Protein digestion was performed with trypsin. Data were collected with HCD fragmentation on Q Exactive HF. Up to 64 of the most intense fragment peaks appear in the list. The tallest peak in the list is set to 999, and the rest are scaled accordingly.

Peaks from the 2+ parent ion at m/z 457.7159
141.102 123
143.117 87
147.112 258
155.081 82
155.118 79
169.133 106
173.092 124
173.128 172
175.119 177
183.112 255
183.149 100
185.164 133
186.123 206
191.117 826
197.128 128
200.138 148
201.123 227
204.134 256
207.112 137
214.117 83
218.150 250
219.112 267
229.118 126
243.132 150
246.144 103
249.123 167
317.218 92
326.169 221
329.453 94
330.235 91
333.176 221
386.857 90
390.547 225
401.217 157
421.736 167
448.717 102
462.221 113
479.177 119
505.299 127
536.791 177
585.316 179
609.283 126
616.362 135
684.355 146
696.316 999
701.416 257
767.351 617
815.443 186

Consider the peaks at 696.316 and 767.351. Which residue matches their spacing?
The peaks are 71.035 apart, matching alanine (A) with residue mass 71.037.

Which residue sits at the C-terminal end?
That is lysine (K).

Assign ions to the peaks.
y6 696.316; a2 191.117; y7 767.351; b2 219.112; y1 147.112; y2 218.150; y2-NH3 201.123; y3 333.176; y2-H2O 200.138; y5 609.283; internal SFED 479.177; y4 462.221; parent-H2O++ 448.717

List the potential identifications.
FASFEDAK
Probability: 0.99

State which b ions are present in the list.
b2.

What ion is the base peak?
Ion: y6. m/z: 696.316. Corresponds to the last 6 residues (SFEDAK), charge 1+.

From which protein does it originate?
Nucleolin (NCL, P19338), residues 530 to 537.

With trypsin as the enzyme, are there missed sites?
None.